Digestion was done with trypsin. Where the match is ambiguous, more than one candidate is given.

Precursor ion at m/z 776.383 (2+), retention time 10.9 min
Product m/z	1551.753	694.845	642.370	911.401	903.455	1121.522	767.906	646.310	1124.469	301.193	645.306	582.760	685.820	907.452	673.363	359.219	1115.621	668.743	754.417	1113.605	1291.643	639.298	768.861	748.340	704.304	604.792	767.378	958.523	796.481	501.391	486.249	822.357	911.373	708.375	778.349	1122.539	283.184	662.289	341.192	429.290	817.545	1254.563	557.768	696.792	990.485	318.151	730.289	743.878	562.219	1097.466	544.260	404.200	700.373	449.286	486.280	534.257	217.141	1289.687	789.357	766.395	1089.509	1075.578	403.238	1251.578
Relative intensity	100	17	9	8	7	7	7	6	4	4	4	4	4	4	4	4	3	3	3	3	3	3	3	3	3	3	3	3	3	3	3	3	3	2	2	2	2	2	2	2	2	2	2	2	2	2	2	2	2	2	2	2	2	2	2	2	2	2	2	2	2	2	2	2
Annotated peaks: 301.193 [y3]; 318.151 [b3]; 429.290 [y4]; 544.260 [b5-H2O]; 646.310 [y12^2]; 694.845 [y13^2]; 767.378 [precursor-H2O^2]; 778.349 [b7-H2O]; 903.455 [y8]; 911.401 [b8]; 990.485 [y9]; 1121.522 [y10]; 1251.578 [b11]; 1291.643 [y12]; 1551.753 [precursor]
Candidate peptides: {"YPGIMSFDPDKPGK": "99%"}
Modified residues: none | Calculated monoisotopic mass: 1550.7439 Da | Bond coverage: 9 of 13 | Observed mass: 1550.751 Da